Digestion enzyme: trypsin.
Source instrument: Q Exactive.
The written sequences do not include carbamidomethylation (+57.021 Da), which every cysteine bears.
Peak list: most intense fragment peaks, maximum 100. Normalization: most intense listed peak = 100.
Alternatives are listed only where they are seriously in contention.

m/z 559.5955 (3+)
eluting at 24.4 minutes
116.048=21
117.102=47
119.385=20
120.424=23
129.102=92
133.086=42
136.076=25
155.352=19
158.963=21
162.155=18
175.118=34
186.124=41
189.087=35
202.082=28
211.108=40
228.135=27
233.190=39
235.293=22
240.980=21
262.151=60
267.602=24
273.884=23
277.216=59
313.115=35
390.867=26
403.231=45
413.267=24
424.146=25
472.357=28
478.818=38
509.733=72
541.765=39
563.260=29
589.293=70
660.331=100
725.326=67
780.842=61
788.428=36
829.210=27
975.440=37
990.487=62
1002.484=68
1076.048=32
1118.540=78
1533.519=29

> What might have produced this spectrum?
VQNSEESDKAGEVER
Reliability: 99%

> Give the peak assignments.
| m/z | ion |
|---|---|
| 175.118 | y1 +R |
| 403.231 | y3 +VE |
| 589.293 | y5 +GE |
| 660.331 | y6 +A |
| 788.428 | y7 +K |
| 990.487 | y9 +SD |
| 725.326 | y13(2+) |
| 228.135 | b2 +VQ |
| 780.842 | y14-NH3(2+) |
| 211.108 | b2-NH3 |